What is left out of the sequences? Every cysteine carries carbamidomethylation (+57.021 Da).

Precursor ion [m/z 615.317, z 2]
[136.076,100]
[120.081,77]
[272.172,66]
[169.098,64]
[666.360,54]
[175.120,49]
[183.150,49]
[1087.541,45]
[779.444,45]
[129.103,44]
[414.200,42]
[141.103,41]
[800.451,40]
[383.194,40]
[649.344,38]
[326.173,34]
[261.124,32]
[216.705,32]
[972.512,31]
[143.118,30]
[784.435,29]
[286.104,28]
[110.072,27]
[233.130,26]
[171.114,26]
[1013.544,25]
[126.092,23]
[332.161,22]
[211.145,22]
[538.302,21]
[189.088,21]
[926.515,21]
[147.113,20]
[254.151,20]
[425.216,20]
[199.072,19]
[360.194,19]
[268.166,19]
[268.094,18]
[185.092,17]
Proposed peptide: DTSFIQIYSR (confidence 99%)
Chemical formula: C55H84N14O18
Backbone bonds with an ion: 7 of 9
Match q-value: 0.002
Protein: Chloroplastic lipocalin (CHL, A0A3L6FTB7)
Location: 243-252
Neutral mass: 1228.619 Da
Ions assigned:
ion	m/z
immonium F	120.08
immonium Y	136.08
y(1)	175.12
a(2)	189.09
b(2)-H2O	199.07
b(3)-H2O	286.10
y(3)	425.22
y(4)	538.30
y(5)	666.36
y(6)	779.44
y(7)	926.52
y(8)	1013.54

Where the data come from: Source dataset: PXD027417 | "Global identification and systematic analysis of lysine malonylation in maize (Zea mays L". Species of origin: Zea mays. Conditions of this sample: strain: Qingnong-11; material: young leaves; time: four-leaf stage; setting: greenhouse, 25 °C; extract: anti-malonyllysine antibody enrichment of tryptic peptides. Digested with trypsin. Acquired on Q Exactive Plus with HCD.